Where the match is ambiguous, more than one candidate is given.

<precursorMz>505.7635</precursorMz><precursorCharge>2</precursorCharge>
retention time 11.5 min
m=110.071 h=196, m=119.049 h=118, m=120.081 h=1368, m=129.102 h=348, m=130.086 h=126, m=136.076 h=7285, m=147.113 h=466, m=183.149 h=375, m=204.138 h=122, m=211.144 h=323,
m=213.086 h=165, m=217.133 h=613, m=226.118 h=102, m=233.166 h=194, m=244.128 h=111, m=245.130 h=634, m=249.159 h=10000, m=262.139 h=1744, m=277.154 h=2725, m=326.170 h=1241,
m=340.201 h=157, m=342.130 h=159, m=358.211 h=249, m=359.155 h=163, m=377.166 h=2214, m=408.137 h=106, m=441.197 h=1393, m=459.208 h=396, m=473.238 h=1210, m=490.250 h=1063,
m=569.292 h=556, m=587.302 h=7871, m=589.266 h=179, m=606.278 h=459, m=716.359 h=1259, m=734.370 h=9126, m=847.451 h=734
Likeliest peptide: YIFPLDDK
Estimated probability: 99%
Modifications: none | Elemental formula: C49H71N9O14 | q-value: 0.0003 | Measured neutral mass: 1009.512 Da
Fragment ions: 120.081 = immonium F, 129.102 = y1-H2O, 130.086 = y1-NH3, 136.076 = immonium Y, 147.113 = y1, 183.149 = internal PL-CO, 211.144 = internal PL, 217.133 = internal FP-CO, 244.128 = y2-H2O, 245.130 = internal FP, 249.159 = a2, 262.139 = y2, 277.154 = b2, 326.170 = internal PLD, 358.211 = internal IFP, 359.155 = y3-H2O, 377.166 = y3, 441.197 = internal PLDD, 473.238 = internal FPLD, 490.250 = y4, 569.292 = y5-H2O, 587.302 = y5, 716.359 = y6-H2O, 734.370 = y6, 847.451 = y7

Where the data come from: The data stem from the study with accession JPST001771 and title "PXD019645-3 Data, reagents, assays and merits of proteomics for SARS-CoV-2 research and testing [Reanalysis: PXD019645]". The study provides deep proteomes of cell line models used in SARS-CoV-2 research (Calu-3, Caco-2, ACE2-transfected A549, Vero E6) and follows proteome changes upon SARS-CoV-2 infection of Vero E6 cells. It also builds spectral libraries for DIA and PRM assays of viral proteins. Conditions of this sample: material: cells. Peptides were generated by digestion with trypsin. Spectrometer: Orbitrap Fusion Lumos.